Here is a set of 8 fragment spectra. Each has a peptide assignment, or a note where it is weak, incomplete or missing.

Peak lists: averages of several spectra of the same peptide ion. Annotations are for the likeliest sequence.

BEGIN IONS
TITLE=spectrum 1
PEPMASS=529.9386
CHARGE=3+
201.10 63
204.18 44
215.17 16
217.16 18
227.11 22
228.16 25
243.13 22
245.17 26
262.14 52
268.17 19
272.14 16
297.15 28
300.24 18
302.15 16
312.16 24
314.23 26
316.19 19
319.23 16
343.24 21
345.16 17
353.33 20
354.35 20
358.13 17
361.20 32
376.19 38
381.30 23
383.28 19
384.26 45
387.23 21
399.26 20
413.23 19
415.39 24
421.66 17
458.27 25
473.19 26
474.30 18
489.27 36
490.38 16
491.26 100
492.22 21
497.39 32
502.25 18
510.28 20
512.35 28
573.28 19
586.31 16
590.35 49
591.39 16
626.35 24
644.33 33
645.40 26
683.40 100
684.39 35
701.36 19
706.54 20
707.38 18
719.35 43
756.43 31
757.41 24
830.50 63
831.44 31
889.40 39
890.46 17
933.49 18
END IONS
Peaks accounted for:
204.18  y(2)
319.23  y(3)
376.19  y(4)
491.26  y(5)
590.35  y(6)
719.35  y(7)
889.40  y(9)
502.25  y(10) 2+
262.14  b(2)
361.20  b(3)
489.27  b(4)
586.31  b(5)
756.43  b(7)
302.15  y(3)-NH3
473.19  y(5)-H2O
573.28  y(6)-NH3
343.24  b(3)-H2O
626.35  b(12)-H2O 2+
490.38  b(4) isotope
492.22  y(5) isotope
591.39  y(6) isotope
890.46  y(9) isotope
Peptide call: FNVQPLGIEVN[Deamidated]GN[Deamidated]GK
Certainty: 99%
Alternative assignments: none in contention

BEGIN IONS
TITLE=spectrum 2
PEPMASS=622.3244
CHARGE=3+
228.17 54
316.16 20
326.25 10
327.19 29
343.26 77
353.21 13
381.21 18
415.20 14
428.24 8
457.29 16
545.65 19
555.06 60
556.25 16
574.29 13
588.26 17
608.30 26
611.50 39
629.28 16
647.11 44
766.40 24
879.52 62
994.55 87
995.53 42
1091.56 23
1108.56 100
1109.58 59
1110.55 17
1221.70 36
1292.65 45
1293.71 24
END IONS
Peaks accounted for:
343.26  y(3)
608.30  y(5)
879.52  y(8)
994.55  y(9)
1108.56  y(10)
555.06  y(10) 2+
1221.70  y(11)
611.50  y(11) 2+
1292.65  y(12)
647.11  y(12) 2+
629.28  b(12) 2+
228.17  y(2)-H2O
326.25  y(3)-NH3
1091.56  y(10)-NH3
995.53  y(9) isotope
1109.58  y(10) isotope
1293.71  y(12) isotope
Peptide call: NMIN[Deamidated]VALNN[Deamidated]GTLQHPVK
Certainty: 40%
Alternative assignments: N[Deamidated]MINVALNN[Deamidated]GTLQHPVK, probability 35%; NMINVALN[Deamidated]N[Deamidated]GTLQHPVK, probability 10%
Positional isomers that this scan does not fully resolve.

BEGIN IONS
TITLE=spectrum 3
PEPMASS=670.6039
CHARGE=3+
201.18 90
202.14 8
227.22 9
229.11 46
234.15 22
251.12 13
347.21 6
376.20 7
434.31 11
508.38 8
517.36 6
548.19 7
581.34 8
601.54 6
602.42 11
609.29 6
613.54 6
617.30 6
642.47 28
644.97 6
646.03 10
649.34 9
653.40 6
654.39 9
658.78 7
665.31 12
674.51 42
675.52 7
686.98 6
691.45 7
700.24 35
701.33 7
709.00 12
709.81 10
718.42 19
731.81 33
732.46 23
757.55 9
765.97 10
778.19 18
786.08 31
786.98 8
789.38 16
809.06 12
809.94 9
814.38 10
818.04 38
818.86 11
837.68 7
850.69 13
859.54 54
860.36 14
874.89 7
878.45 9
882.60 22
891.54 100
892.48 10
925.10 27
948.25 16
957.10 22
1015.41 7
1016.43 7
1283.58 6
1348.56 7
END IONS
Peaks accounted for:
234.15  y(2)
347.21  y(3)
434.31  y(4)
581.34  y(5)
718.42  y(6)
878.45  y(7)
1015.41  y(8)
508.38  y(8) 2+
602.42  y(10) 2+
646.03  y(11) 2+
674.51  y(12) 2+
731.81  y(13) 2+
818.04  y(15) 2+
891.54  y(16) 2+
957.10  y(17) 2+
229.11  b(2)
376.20  b(3)
548.19  b(5)
809.06  y(15)-H2O 2+
882.60  y(16)-H2O 2+
201.18  a(2)
Peptide call: PMFGDN[Deamidated]GSGMHC[Carbamidomethyl]HM[Oxidation]SLSK
Certainty: 99%
Alternative assignments: none in contention

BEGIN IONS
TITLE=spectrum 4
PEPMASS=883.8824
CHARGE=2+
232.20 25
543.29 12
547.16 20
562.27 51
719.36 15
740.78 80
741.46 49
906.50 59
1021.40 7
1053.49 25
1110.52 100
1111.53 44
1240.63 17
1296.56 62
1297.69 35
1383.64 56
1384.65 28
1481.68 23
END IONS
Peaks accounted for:
232.20  y(2)
562.27  y(5)
906.50  y(9)
1053.49  y(10)
1110.52  y(11)
1296.56  y(13)
1383.64  y(14)
740.78  y(15) 2+
1021.40  a(11)
547.16  y(11)-H2O 2+ or y(11)-NH3 2+
1111.53  y(11) isotope
1297.69  y(13) isotope
1384.65  y(14) isotope
Peptide call: N[Deamidated]GNPSGEGFTSGVTNN[Deamidated]GR
Certainty: 75%
Alternative assignments: NGN[Deamidated]PSGEGFTSGVTNN[Deamidated]GR, probability 10%
Positional isomers that this scan does not fully resolve.

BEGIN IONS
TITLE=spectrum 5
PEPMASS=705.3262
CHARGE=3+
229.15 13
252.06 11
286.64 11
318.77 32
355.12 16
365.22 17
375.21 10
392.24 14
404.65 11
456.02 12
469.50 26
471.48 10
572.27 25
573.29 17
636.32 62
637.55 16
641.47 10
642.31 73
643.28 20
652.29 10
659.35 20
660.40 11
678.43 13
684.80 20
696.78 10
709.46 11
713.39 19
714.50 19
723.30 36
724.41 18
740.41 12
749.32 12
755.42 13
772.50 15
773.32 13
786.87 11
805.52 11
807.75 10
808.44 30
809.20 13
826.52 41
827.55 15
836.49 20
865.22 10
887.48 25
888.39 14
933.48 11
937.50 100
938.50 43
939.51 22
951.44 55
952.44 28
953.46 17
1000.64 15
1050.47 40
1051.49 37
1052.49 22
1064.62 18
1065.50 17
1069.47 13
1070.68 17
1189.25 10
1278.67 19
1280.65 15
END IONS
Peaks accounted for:
392.24  y(3)
636.32  y(5)
318.77  y(5) 2+
723.30  y(6)
836.49  y(7)
951.44  y(8)
1064.62  y(9)
1000.64  y(18) 2+
252.06  b(2)
365.22  b(3)
652.29  b(6)
709.46  b(7)
355.12  b(7) 2+
808.44  b(8)
937.50  b(9)
469.50  b(9) 2+
1050.47  b(10)
1278.67  b(12)
375.21  y(3)-NH3
933.48  y(8)-H2O
724.41  y(6) isotope
938.50  b(9) isotope
952.44  y(8) isotope
Peptide call: NHLN[Deamidated]GN[Deamidated]GVEIIDISPM[Oxidation]GC[Carbamidomethyl]R
Certainty: 95%
Alternative assignments: none in contention

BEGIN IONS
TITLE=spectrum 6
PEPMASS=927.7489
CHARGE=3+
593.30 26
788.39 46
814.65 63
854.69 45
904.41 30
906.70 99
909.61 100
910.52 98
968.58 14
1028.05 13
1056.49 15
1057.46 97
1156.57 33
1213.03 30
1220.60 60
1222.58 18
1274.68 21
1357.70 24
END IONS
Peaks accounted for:
1057.46  y(10)
1220.60  y(11)
814.65  y(22) 3+
904.41  y(25) 3+
788.39  b(7)
1156.57  b(11)-H2O
Peptide call: AVGLHYFSKGNGENSYGGNGDM[Oxidation]TYAR
Certainty: 60%
Alternative assignments: none in contention

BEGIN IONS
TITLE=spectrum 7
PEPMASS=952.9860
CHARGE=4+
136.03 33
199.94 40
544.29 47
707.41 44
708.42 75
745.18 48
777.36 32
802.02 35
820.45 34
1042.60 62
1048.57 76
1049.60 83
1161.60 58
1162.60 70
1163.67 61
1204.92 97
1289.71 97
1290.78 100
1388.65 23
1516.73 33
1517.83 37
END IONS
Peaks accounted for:
544.29  y(4)
707.41  y(5)
820.45  y(6)
1048.57  y(8)
1161.60  y(9)
1289.71  y(10)
1388.65  y(11)
1516.73  b(13) or y(12)
136.03  Imm-Y
Peptide call: QAITQLEALDNRYPFGPYSQQVQLDLIYAYYK
Certainty: 90%
Alternative assignments: none in contention

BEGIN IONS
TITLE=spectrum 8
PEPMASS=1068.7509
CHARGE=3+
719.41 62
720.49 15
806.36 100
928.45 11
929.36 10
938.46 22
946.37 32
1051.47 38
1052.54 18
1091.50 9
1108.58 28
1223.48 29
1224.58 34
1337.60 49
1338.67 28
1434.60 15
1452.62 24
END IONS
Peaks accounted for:
719.41  y(6)
806.36  y(7)
1051.47  y(9)
1108.58  y(10)
1223.48  y(11)
1337.60  y(13)
1452.62  y(14)
1091.50  y(10)-NH3
1434.60  y(14)-H2O
946.37  b(10)-NH3
720.49  y(6) isotope
1052.54  y(9) isotope
1338.67  y(13) isotope
Peptide call: NASNDGSEGMLGAGTGM[Oxidation]DAN[Deamidated]GGN[Deamidated]GNMSSEEQAR
Certainty: 25%
Alternative assignments: NASNDGSEGM[Oxidation]LGAGTGMDAN[Deamidated]GGN[Deamidated]GNMSSEEQAR, probability 25%
Positional isomers that this scan does not fully resolve.

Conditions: Sampled organism(s): Escherichia coli. Fragmentation method: HCD. Fragment tolerance: 0.5 m/z.